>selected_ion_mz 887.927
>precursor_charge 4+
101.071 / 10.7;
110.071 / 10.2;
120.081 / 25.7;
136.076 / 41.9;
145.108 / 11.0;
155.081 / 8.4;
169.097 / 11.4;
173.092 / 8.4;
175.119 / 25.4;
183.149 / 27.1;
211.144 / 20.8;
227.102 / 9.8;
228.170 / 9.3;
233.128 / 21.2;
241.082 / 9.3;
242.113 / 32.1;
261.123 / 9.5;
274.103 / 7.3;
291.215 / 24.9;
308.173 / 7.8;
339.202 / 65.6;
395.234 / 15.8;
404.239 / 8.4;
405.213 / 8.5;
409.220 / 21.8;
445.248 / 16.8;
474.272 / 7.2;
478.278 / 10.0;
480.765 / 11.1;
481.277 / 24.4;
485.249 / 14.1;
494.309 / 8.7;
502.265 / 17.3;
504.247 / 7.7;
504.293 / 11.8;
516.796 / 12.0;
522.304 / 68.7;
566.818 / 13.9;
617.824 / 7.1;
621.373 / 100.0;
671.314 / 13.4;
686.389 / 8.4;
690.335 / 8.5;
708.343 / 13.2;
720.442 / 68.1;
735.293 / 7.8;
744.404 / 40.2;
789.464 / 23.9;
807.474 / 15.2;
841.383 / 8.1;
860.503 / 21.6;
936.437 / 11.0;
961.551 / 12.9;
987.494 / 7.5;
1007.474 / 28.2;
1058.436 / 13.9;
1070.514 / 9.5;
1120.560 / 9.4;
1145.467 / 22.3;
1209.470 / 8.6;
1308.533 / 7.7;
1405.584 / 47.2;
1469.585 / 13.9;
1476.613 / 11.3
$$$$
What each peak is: 175.12 y1 | 485.25 y3 | 671.31 y5 | 1209.47 y10 | 1469.59 y12 | 735.29 y12++ | 308.17 b1 | 409.22 b2 | 522.30 b3 | 621.37 b4 | 720.44 b5 | 807.47 b6 | 841.38 y7-CH4SO | 1058.44 y9-CH4SO | 1145.47 y10-CH4SO | 1308.53 y11-CH4SO | 1405.58 y12-CH4SO | 1476.61 y13-CH4SO | 504.29 b3-H2O | 789.46 b6-H2O | 860.50 b7-H2O | 961.55 b8-H2O | 494.31 a3 | 155.08 AT-H2O internal | 169.10 AP internal | 173.09 AT internal | 183.15 PL-CO internal | 211.14 PL internal | 233.13 PY-CO internal | 261.12 PY internal | 274.10 ASD internal | 339.20 PLQ internal | 405.21 LQY internal | 445.25 YLAP internal | 502.27 PLQY internal | 686.39 PLQYLA internal | 101.07 imm(Q) | 120.08 imm(F) | 136.08 imm(Y) | 145.11 cleaved tag
Call: [+144.1021]-YTIVVSATASDAAPLQYLAPYSGC[+57.0215]SM[+15.9949]GEYFR 90%
Calculated monoisotopic mass: 3547.6761 Da; Protein match: ATP synthase F(1) complex subunit alpha, mitochondrial (Atp5f1a, Q03265); Neutral mass: 3547.679 Da

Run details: Sampled organism(s): Mus musculus. Sample conditions: material: sperm; itraq mix: Cmtm4 knockout and wild type. The digest was prepared with trypsin. Data were collected on Q Exactive.